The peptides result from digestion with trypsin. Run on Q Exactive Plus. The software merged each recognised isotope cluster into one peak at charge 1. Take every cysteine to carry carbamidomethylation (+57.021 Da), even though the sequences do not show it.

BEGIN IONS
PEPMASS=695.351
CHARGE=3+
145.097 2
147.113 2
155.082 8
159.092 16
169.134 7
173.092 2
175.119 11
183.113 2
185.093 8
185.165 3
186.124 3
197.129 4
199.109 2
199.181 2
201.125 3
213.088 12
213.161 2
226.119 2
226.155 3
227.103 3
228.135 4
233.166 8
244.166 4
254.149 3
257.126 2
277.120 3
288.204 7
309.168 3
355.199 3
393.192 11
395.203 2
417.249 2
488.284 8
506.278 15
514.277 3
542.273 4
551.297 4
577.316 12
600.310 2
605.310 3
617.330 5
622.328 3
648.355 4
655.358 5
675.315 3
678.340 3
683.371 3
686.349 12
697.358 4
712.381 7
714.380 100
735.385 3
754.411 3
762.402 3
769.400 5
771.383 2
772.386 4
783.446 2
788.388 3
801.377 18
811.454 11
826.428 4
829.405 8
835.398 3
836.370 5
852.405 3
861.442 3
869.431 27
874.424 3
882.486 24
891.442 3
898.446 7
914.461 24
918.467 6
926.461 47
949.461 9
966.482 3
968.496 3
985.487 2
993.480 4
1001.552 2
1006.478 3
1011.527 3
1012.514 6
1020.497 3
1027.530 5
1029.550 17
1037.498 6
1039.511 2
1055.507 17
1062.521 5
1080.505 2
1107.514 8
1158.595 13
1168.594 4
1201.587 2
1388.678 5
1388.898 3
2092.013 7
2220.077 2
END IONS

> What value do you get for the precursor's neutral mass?
The m/z less the proton mass (1.00728), all multiplied by 3, is 2083.031 Da.

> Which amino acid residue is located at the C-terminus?
R, arginine.

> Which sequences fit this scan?
  FIGSHLGVAFEPDPEAEIR [0.99]

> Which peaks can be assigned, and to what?
m/z 714.380: y6+
m/z 926.461: y8+
m/z 882.486: b9+
m/z 1055.507: y9+
m/z 1029.550: b10+
m/z 506.278: b10-H2O++
m/z 1158.595: b11+
m/z 213.088: int PD
m/z 175.119: y1+
m/z 811.454: b8+
m/z 233.166: a2+
m/z 488.284: y4+
m/z 829.405: y7+
m/z 185.093: int PD-CO
m/z 712.381: b7+
m/z 288.204: y2+
m/z 1037.498: y9-H2O+
m/z 655.358: b6+
m/z 617.330: y5+
m/z 697.358: y6-NH3+
m/z 542.273: b5+
m/z 228.135: int GVA
m/z 309.168: y5++
m/z 678.340: y12-NH3++
m/z 514.277: a5+
m/z 277.120: int FE
m/z 227.103: int EP
m/z 199.109: int EP-CO
m/z 417.249: y3+
m/z 395.203: int IGSH
m/z 600.310: y5-NH3+

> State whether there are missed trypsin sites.
No missed cleavages.

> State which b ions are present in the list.
b5, b6, b7, b8, b9, b10 and b11.

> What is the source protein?
Chromosome partition protein MukB (mukB, A0A7H8UJE4), residues 821 to 839.

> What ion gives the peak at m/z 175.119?
Peak m/z 175.119 -> y1+: the last residue (R), charge 1+.